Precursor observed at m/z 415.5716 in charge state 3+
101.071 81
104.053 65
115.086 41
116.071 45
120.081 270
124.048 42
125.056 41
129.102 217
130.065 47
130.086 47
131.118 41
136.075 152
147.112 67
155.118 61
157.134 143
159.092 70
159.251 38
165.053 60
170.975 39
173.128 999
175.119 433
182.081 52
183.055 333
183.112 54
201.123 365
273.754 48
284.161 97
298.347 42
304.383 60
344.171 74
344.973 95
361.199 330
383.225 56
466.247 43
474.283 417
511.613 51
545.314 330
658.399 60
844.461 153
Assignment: SLTVADLALWR
Certainty: 99%
Modifications: none; Theoretical neutral mass: 1243.6925 Da; Protein: Glutathione transferase (PCOR1329_LOCUS3463, A0ABN9PMS9); Protein positions: 132-142; Precursor neutral mass: 1243.693 Da; Order not fixed by the main ion series: S1-L2, T3-V4, A5-D6
Marked peaks:
101.071 81 ?
104.053 65 ?
115.086 41 ?
116.071 45 ?
120.081 270 ?
124.048 42 ?
125.056 41 ?
129.102 217 ?
130.065 47 ?
130.086 47 ?
131.118 41 ?
136.075 152 ?
147.112 67 ?
155.118 61 ?
157.134 143 ?
159.092 70 immonium W
159.251 38 ?
165.053 60 ?
170.975 39 ?
173.128 999 a2+
175.119 433 y1+
182.081 52 ?
183.055 333 ?
183.112 54 b2-H2O+
201.123 365 b2+
273.754 48 ?
284.161 97 b3-H2O+
298.347 42 ?
304.383 60 ?
344.171 74 y2-NH3+
344.973 95 ?
361.199 330 y2+
383.225 56 b4-H2O+
466.247 43 ?
474.283 417 y3+
511.613 51 ?
545.314 330 y4+
658.399 60 y5+
844.461 153 y7+

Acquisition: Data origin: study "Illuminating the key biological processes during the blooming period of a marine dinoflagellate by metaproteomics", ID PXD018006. The analysed material came from Prorocentrum donghaiense. Metaproteomic comparison of field-collected cells of the bloom-forming marine dinoflagellate Prorocentrum donghaiense at non-bloom, mid-bloom and late-bloom stages, asking how high biomass growth is sustained under low CO2 and inorganic nutrients. The deposited runs appear to be high-pH fractions of peptide samples. Recorded for this sample: material: cells (field phytoplankton); setting: coastal sea, dinoflagellate bloom area; extract: tryptic peptides, high-pH reversed-phase fraction. Enzymatic digestion was performed using trypsin. Instrument used: Q Exactive HF. Fragmentation used: HCD.